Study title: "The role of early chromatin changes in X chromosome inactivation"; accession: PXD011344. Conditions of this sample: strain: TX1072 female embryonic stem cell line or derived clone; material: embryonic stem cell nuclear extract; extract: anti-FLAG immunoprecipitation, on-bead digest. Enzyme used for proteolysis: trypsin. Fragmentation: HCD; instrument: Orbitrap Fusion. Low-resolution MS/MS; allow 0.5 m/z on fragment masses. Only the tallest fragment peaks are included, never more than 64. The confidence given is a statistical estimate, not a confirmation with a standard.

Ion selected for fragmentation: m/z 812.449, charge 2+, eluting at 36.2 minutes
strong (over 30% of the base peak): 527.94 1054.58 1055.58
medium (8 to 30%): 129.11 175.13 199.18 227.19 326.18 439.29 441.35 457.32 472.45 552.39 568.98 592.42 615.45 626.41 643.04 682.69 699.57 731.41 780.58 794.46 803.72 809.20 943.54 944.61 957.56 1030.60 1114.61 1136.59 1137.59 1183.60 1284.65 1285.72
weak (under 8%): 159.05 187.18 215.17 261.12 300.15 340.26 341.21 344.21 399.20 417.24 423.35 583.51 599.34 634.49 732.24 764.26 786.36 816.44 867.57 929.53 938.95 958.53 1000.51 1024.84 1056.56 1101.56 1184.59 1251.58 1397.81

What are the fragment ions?
175.13 is y1 +R | 417.24 is y3 +KN | 615.45 is y5 +PT | 957.56 is y8 +PMN | 1054.58 is y9 +P | 527.94 is y9 2+ | 1183.60 is y10 +E | 592.42 is y10 2+ | 1284.65 is y11 +T | 643.04 is y11 2+ | 1397.81 is y12 +L | 699.57 is y12 2+ | 227.19 is b2 +IL | 340.26 is b3 +L | 441.35 is b4 +T | 399.20 is y3-H2O | 423.35 is b4-H2O | 552.39 is b5-H2O | 199.18 is a2 | 867.57 is a8 | 803.72 is p-H2O 2+ | 958.53 is y8 iso1 | 1055.58 is y9 iso1 | 1184.59 is y10 iso1 | 1285.72 is y11 iso1

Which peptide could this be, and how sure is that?
ILLTEPPMNPTKNR, confident

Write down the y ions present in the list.
y1, y3, y5, y8, y9, y10, y11 and y12.

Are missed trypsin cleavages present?
1, C-terminal to K12.

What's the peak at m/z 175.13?
The peak at m/z 175.13 is assigned to y1, which represents the last residue (R), charge 1+.

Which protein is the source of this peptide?
Actin-related protein 2 (Actr2, P61161), residues 107 to 120 (shared; other genes: 1).